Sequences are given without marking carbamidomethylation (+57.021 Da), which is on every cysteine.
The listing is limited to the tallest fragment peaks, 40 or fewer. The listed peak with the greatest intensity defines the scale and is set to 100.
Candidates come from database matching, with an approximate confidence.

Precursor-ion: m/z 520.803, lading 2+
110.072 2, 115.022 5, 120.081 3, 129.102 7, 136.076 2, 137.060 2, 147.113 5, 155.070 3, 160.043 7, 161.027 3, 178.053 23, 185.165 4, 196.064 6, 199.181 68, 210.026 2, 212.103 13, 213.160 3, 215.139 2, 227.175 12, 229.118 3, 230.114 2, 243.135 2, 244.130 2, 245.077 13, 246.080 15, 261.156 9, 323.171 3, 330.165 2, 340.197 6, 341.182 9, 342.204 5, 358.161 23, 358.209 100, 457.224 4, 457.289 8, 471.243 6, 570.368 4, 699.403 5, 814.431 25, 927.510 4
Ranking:
  LIDELVPNK [confident, 99%]
Mods: none
Formula: C47H81N11O15
Share of listed intensity explained: 77%
Bond coverage: 7 of 8
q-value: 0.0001
Precursor neutral mass: 1039.591 Da
Order not fixed by the main ion series: L5-V6
Marked peaks: 358.209 (y3), 199.181 (a2), 814.431 (y7), 358.161 (int(IDE)), 245.077 (int(DE)), 212.103 (int(PN)), 227.175 (b2), 341.182 (y3-NH3), 261.156 (y2), 129.102 (y1-H2O), 340.197 (y3-H2O), 471.243 (b4), 147.113 (y1), 699.403 (y6), 342.204 (b3), 927.510 (y8), 185.165 (int(LV-CO)), 229.118 (int(ID)), 213.160 (int(LV)), 243.135 (int(EL)), 244.130 (y2-NH3), 215.139 (int(EL-CO))

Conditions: The proteins underwent trypsin digestion. Spectra were acquired by HCD fragmentation; the instrument was Q Exactive.